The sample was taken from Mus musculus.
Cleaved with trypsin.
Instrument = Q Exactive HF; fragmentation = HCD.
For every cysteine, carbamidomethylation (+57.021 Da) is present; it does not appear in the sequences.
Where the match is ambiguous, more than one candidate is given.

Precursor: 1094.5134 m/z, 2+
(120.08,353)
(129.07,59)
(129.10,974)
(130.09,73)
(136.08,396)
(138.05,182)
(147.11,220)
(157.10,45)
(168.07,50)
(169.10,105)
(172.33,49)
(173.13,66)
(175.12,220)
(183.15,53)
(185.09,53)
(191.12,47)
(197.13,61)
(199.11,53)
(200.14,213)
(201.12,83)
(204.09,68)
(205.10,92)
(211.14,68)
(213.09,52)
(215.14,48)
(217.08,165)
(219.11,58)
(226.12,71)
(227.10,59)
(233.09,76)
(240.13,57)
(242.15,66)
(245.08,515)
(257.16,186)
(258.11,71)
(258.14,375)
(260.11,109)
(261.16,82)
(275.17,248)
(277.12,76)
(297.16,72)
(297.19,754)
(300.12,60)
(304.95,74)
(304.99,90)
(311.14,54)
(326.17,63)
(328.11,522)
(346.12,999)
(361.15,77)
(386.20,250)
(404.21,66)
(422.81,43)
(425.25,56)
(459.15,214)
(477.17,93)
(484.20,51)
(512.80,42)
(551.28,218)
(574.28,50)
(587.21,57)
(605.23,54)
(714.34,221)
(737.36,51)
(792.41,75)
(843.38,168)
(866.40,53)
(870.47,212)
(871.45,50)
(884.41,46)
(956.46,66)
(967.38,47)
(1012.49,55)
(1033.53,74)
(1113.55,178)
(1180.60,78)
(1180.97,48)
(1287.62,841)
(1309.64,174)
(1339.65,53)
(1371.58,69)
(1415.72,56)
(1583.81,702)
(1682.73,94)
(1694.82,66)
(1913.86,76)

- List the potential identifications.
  {"DETMQPAKPSFLEYFEQK": "secure, 99%"}

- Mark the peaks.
  y1 = 147.11, y2 = 275.17, y3 = 404.21, y4 = 551.28, y5 = 714.34, y6 = 843.38, y7 = 956.46, y10 = 1287.62, y11 = 1415.72, y13 = 1583.81, y13++ = 792.41, b2 = 245.08, b3 = 346.12, b4 = 477.17, b5 = 605.23, b16 = 1913.86, y1-H2O = 129.10, y1-NH3 = 130.09, y2-H2O = 257.16, y2-NH3 = 258.14, y3-H2O = 386.20, y14-NH3 = 1694.82, b3-H2O = 328.11, b4-H2O = 459.15, b5-H2O = 587.21, b15-NH3++ = 884.41, a2 = 217.08, internal-PS-CO = 157.10, internal-PA = 169.10, internal-PS = 185.09, internal-AK = 200.14, internal-TM-CO = 205.10, internal-QP = 226.12, internal-TM = 233.09, internal-MQ = 260.11, internal-FL = 261.16, internal-FE = 277.12, internal-QPA = 297.16, internal-PAK = 297.19, internal-YF = 311.14, internal-TMQ = 361.15, internal-QPAK = 425.25, internal-PSFLE = 574.28, Imm-F = 120.08, Imm-Y = 136.08